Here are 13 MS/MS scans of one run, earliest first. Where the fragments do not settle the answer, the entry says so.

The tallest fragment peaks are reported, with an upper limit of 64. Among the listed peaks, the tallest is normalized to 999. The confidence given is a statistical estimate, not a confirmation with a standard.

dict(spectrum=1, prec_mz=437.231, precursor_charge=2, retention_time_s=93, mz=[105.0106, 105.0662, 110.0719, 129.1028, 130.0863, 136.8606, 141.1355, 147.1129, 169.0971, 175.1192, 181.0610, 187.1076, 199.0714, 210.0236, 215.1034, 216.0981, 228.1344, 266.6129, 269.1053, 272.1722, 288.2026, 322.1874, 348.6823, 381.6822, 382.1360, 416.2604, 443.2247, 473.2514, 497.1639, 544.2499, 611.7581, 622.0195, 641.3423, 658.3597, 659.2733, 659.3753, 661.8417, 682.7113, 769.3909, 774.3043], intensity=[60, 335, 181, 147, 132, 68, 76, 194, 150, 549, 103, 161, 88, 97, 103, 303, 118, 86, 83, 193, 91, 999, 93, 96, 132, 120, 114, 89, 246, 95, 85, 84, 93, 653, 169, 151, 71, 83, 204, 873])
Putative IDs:
* SQNQQLR, possible
Precursor neutral mass: 872.447 Da
Peaks accounted for:
658.3597 → y5+
175.1192 → y1+
216.0981 → b2+
769.3909 → y6-NH3+
416.2604 → y3+
641.3423 → y5-NH3+
288.2026 → y2+
199.0714 → b2-NH3+

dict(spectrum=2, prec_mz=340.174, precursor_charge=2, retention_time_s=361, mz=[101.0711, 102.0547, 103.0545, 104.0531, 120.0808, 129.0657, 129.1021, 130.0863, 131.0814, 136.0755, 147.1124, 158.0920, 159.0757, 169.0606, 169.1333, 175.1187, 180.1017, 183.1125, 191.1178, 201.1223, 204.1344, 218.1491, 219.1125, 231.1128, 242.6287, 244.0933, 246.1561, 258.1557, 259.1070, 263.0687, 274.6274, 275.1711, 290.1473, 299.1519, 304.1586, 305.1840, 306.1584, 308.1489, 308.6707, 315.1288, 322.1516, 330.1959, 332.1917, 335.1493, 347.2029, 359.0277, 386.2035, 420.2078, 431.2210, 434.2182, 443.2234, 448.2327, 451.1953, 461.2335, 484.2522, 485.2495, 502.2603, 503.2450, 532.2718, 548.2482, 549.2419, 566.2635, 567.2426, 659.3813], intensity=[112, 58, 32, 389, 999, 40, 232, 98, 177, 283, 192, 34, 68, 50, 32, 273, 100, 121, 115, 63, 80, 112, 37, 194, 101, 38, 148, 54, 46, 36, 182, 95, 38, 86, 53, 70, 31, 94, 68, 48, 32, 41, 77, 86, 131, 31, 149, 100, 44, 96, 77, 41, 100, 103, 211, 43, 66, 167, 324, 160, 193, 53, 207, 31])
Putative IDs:
* FAADGAK, probable
Formula: C30H46N8O10 | Cleavages seen: 6 of 6 | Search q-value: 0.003 | Precursor neutral mass: 678.333 Da | Order not fixed by the main ion series: none
Peaks accounted for:
120.0808 → F immonium
532.2718 → y6+
129.1021 → y1-H2O+
147.1124 → y1+
191.1178 → a2+
218.1491 → y2+
461.2335 → y5+
130.0863 → y1-NH3+
275.1711 → y3+
443.2234 → y5-H2O+
201.1223 → y2-NH3+
315.1288 → internal AADG
244.0933 → internal ADG
290.1473 → b3+
219.1125 → b2+

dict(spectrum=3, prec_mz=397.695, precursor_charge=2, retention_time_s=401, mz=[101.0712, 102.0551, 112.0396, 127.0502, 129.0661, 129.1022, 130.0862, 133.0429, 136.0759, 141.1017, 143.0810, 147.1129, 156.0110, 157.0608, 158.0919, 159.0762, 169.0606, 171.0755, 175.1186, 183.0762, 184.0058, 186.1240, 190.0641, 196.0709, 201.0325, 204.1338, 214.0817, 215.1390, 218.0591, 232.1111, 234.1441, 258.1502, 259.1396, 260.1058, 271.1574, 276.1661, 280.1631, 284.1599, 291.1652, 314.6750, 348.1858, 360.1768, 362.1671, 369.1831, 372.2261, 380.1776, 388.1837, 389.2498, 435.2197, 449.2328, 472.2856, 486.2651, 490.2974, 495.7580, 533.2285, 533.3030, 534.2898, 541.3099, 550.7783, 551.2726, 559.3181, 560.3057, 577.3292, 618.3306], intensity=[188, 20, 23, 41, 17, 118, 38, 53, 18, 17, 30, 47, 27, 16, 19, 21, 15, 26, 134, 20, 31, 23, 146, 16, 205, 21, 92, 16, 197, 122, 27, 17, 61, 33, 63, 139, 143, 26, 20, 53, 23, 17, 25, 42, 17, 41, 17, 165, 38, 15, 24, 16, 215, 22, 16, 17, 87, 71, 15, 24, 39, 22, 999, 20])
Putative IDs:
* GC[+57.0215]STITR, confident
Formula: C30H55N11O12S | Cleavages seen: 6 of 6 | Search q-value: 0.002 | Precursor neutral mass: 793.375 Da | Order not fixed by the main ion series: none
Peaks accounted for:
577.3292 → y5+
490.2974 → y4+
218.0591 → b2+
389.2498 → y3+
190.0641 → a2+
280.1631 → y5-H2O++
276.1661 → y2+
175.1186 → y1+
259.1396 → y2-NH3+
133.0429 → C(cam) immonium
369.1831 → y6++
559.3181 → y5-H2O+
472.2856 → y4-H2O+
560.3057 → y5-NH3+
158.0919 → y1-NH3+
372.2261 → y3-NH3+
360.1768 → y6-H2O++
215.1390 → internal TI

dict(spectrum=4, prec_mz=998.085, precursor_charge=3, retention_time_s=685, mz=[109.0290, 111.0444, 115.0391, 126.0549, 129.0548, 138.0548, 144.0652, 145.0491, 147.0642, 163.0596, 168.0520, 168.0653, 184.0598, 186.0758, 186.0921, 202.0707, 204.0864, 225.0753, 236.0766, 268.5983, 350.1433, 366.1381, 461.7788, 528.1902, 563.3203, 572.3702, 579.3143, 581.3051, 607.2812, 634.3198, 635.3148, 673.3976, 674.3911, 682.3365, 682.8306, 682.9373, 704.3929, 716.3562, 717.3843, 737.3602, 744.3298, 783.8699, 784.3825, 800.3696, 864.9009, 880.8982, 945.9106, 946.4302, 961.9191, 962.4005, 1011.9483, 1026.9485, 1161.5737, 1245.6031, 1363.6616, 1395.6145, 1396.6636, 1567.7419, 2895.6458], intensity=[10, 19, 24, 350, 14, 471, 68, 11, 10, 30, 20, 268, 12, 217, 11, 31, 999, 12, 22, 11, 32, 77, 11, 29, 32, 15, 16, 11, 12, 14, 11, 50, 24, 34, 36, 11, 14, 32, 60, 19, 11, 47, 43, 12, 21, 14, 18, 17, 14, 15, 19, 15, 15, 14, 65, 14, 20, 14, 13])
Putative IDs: no confident match
Precursor neutral mass: 2991.233 Da

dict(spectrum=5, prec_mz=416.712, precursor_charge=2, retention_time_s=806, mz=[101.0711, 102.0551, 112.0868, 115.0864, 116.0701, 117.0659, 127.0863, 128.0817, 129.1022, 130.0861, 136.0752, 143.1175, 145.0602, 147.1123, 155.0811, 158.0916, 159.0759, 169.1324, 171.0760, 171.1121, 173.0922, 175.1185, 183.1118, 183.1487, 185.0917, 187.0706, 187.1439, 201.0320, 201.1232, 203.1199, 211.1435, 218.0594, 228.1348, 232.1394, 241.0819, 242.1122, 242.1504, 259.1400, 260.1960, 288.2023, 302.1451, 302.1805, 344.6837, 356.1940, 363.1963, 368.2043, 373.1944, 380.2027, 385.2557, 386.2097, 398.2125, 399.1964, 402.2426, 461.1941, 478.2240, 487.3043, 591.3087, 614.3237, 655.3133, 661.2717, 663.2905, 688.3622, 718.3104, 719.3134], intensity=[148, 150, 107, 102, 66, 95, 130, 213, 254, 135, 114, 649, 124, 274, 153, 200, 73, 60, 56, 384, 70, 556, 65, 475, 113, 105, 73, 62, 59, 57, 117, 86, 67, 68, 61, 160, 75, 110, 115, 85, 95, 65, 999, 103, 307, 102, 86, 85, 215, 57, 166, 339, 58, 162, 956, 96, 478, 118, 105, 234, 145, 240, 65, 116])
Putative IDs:
* SGPIDSTR, probable
Formula: C33H57N11O14 | Cleavages seen: 6 of 7 | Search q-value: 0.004 | From protein: Uncharacterized protein (AXG93_2584s1480, A0A176VGN8) | Taxon: Marchantia polymorpha | Precursor neutral mass: 831.409 Da | Order not fixed by the main ion series: S6-T7
Peaks accounted for:
344.6837 → y6++
478.2240 → y4+
175.1185 → y1+
591.3087 → y5+
363.1963 → y3+
688.3622 → y6+
158.0916 → y1-NH3+
461.1941 → y4-NH3+
242.1122 → b3+
145.0602 → b2+
259.1400 → y2-NH3+
112.0868 → R-NH3 immonium
117.0659 → a2+
373.1944 → y7++

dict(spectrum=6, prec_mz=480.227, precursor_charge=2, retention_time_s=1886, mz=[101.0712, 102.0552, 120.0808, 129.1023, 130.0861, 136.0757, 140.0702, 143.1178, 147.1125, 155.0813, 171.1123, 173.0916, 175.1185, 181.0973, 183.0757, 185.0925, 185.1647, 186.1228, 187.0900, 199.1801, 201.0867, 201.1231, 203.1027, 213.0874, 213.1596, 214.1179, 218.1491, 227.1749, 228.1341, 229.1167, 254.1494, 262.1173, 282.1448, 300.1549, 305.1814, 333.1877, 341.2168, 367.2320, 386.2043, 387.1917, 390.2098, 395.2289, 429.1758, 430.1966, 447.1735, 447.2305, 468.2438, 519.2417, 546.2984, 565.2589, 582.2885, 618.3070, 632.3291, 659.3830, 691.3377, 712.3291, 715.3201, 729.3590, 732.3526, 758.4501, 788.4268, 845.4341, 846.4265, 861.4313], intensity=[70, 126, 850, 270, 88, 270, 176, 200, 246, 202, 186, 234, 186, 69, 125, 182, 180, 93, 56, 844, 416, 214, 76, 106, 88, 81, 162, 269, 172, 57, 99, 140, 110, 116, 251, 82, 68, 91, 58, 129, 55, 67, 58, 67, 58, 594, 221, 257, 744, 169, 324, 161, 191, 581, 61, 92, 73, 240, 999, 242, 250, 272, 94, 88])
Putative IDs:
* ETFNYSAK, confident
Formula: C43H62N10O15 | Cleavages seen: 6 of 7 | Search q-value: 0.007 | Precursor neutral mass: 958.439 Da | Order not fixed by the main ion series: E1-T2
Peaks accounted for:
120.0808 → F immonium
582.2885 → y5+
129.1023 → y1-H2O+
136.0757 → Y immonium
305.1814 → y3+
147.1125 → y1+
729.3590 → y6+
468.2438 → y4+
201.1231 → y2-NH3+
565.2589 → y5-NH3+
218.1491 → y2+
102.0552 → a1+
213.0874 → b2-H2O+
712.3291 → y6-NH3+
130.0861 → y1-NH3+
203.1027 → a2+
Likely co-fragmented peptide: EAVLVNASR [z=2] - y1+ 175.1185, b2+ 201.0867, b3+ 300.1549, y3+ 333.1877, y4+ 447.2305, y5+ 546.2984, y6+ 659.3830, y7+ 758.4501

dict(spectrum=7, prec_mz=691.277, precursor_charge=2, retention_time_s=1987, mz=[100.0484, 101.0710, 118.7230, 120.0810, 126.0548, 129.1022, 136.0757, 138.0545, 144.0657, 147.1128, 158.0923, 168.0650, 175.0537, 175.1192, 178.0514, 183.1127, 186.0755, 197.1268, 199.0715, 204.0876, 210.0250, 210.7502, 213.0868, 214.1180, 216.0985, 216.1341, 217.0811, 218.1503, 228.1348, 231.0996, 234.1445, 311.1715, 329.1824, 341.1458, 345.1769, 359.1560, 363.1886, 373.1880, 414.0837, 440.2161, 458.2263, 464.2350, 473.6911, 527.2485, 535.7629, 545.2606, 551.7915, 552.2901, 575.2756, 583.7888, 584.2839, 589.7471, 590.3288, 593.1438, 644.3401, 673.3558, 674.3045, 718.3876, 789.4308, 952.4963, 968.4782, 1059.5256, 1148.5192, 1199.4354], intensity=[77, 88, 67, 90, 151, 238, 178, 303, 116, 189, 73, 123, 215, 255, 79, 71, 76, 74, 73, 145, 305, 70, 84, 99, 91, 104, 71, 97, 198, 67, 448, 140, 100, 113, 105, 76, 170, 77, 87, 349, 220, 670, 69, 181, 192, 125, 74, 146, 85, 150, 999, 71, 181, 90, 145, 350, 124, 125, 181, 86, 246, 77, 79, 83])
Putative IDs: no reliable match
Precursor neutral mass: 1380.539 Da

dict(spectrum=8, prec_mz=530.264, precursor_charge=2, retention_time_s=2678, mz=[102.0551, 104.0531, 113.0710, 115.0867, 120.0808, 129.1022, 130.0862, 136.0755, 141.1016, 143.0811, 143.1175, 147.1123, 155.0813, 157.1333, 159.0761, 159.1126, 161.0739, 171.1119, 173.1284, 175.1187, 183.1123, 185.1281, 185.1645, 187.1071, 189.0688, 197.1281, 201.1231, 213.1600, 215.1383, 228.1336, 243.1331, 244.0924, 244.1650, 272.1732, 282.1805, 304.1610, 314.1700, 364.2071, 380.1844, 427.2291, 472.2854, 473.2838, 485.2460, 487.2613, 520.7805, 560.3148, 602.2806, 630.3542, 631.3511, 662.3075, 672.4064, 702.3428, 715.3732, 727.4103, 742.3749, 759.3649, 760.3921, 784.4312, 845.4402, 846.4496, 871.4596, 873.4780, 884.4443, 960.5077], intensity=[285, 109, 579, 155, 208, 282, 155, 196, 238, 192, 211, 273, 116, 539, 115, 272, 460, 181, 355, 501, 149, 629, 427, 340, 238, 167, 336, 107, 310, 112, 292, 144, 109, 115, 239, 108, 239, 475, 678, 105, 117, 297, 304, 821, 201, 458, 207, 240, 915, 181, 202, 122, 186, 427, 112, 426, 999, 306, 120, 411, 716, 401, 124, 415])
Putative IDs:
* GMSGPVNIER, probable
Formula: C43H74N14O15S | Cleavages seen: 6 of 9 | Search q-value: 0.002 | Precursor neutral mass: 1058.513 Da | Order not fixed by the main ion series: G1-M2, V6-I8
Peaks accounted for:
871.4596 → y8+
175.1187 → y1+
364.2071 → y6++
161.0739 → a2+
727.4103 → y6+
784.4312 → y7+
102.0551 → E immonium
630.3542 → y5+
189.0688 → b2+
104.0531 → M immonium
304.1610 → y2+
427.2291 → y8-H2O++

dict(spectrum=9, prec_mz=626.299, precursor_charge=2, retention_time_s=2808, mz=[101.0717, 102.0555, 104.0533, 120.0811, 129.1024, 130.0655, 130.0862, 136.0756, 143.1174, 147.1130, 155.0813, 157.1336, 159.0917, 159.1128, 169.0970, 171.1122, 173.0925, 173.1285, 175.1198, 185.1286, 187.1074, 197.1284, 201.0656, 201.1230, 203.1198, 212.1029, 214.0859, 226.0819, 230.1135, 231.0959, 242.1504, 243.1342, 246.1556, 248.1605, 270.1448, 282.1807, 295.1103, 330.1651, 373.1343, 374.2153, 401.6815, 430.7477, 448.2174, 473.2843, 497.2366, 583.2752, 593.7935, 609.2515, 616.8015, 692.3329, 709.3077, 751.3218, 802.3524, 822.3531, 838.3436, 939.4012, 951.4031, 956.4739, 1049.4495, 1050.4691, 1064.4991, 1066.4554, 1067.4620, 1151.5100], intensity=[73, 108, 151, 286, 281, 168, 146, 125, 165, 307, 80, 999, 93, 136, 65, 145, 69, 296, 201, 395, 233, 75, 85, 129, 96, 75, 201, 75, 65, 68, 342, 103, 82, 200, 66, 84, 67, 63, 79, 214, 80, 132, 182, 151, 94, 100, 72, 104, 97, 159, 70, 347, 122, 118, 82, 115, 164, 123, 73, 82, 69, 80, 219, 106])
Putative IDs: unidentified
Precursor neutral mass: 1250.583 Da

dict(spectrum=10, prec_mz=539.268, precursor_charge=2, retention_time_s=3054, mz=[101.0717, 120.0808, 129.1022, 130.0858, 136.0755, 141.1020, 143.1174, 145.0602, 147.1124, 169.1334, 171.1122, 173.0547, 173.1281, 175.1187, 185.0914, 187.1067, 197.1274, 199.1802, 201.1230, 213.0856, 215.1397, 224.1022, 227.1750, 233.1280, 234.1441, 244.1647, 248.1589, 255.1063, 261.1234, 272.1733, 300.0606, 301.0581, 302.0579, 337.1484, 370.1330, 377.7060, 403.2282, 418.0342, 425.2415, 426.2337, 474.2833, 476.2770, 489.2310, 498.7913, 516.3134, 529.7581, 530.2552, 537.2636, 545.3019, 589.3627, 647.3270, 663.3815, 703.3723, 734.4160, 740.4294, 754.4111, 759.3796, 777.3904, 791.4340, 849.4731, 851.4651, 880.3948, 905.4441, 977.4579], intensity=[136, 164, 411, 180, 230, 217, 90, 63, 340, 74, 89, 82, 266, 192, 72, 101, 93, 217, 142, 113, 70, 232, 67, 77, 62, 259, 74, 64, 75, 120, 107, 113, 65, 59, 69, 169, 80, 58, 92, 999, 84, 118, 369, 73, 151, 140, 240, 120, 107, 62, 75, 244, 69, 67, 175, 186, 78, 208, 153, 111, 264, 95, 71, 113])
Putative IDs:
* DGNGAFIVER, probable
Formula: C46H72N14O16 | Cleavages seen: 7 of 9 | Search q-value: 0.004 | Precursor neutral mass: 1076.521 Da | Order not fixed by the main ion series: D1-G2, V8-E9
Peaks accounted for:
663.3815 → y5+
530.2552 → parent-H2O++
175.1187 → y1+
120.0808 → F immonium
791.4340 → y7+
516.3134 → y4+
173.0547 → b2+
403.2282 → y3+
734.4160 → y6+
145.0602 → a2+

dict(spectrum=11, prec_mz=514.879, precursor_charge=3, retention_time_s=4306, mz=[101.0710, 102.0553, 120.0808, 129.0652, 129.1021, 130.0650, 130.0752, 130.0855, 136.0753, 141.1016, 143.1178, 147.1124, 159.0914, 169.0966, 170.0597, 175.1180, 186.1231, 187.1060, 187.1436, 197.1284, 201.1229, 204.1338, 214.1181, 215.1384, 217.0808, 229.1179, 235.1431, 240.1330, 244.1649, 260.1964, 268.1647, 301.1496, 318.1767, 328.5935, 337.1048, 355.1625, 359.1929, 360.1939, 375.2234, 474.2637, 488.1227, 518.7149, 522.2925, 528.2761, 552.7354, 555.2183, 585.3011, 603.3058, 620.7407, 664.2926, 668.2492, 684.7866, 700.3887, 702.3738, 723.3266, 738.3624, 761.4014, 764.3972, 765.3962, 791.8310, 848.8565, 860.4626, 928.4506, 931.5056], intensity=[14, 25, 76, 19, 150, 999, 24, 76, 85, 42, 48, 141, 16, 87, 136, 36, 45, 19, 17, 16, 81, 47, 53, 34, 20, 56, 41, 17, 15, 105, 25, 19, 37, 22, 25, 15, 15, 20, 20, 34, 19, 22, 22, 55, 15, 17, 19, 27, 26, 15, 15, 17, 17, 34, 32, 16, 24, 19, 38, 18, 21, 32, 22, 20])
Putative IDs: unassigned
Precursor neutral mass: 1541.615 Da

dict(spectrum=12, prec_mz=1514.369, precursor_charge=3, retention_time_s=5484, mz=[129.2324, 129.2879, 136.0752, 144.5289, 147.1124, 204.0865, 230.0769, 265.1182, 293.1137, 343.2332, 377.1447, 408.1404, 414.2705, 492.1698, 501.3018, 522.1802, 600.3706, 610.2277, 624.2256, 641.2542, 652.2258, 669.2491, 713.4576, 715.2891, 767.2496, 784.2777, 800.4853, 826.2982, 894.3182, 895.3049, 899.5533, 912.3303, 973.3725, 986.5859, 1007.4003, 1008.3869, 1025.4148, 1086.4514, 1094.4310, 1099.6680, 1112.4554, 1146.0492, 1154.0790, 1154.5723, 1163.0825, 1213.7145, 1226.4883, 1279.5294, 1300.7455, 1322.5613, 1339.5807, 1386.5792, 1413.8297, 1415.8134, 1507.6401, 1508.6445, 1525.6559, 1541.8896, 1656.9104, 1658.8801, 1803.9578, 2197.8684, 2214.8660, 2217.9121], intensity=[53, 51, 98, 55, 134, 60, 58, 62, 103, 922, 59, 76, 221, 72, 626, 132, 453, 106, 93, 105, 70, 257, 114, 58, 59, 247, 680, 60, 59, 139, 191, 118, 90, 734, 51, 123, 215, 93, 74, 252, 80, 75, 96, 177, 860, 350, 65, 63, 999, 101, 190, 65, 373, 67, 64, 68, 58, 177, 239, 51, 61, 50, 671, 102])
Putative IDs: no confident match
Precursor neutral mass: 4540.085 Da

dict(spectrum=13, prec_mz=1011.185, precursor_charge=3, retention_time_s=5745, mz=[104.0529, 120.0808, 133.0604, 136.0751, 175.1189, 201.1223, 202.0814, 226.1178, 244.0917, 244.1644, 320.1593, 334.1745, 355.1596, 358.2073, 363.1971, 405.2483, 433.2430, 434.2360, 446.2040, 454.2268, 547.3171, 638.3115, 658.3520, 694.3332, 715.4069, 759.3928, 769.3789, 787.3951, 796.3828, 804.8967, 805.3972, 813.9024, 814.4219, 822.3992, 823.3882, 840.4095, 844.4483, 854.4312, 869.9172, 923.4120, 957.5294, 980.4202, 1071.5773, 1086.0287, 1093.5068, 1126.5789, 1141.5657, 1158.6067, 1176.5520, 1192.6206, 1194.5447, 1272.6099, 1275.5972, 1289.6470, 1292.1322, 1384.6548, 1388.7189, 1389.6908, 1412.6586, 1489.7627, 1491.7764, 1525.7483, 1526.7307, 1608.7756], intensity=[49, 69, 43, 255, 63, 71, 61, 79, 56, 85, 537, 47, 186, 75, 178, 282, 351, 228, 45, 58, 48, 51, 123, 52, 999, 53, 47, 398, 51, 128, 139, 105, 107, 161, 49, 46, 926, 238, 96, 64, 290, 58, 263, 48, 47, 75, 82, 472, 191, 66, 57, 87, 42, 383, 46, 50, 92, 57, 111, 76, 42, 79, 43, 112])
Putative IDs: unassigned
Precursor neutral mass: 3030.533 Da

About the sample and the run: The sample was taken from Marchantia polymorpha. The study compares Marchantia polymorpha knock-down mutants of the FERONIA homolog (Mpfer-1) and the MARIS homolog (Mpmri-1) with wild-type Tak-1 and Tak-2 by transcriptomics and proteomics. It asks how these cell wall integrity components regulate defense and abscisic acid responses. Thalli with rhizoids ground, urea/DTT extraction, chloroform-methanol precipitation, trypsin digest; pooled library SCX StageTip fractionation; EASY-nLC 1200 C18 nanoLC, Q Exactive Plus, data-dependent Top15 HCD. Sample conditions: run type: fraction series; material: thallus with rhizoids; pooled conditions: Tak-1, Tak-2, Mpfer-1, Mpmri-1; extract: strong cation exchange fractionation; fraction: SCX fraction 5. The proteins were cleaved with trypsin. MS/MS on Q Exactive Plus, fragmentation by HCD.